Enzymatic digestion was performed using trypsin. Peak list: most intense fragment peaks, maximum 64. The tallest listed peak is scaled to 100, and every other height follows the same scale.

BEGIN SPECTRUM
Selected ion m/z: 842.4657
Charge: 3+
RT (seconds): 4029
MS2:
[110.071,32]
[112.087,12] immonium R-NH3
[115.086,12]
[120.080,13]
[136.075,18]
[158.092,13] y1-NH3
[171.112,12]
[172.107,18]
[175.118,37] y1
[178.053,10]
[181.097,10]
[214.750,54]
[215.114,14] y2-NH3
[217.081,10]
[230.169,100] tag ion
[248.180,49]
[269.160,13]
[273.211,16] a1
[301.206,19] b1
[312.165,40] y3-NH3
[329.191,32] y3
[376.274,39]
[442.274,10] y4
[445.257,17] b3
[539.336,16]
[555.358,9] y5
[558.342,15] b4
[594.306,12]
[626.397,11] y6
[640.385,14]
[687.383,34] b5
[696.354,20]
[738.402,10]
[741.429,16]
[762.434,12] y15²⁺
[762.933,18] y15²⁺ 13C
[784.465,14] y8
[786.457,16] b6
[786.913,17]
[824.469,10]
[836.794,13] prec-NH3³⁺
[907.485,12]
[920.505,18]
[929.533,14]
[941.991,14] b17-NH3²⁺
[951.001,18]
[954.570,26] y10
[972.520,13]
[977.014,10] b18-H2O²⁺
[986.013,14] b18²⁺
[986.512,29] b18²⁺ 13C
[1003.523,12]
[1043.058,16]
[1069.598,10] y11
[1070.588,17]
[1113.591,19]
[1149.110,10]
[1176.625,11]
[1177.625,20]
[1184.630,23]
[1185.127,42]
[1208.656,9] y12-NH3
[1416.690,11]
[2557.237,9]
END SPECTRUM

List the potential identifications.
[TMT6plex]-ASGLEVSENAIRDGIASAILPGR, probability 0.99

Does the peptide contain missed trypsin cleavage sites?
Total missed: 1 (after R12).

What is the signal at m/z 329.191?
Peak m/z 329.191 -> y3: the last 3 residues (PGR), charge 1+.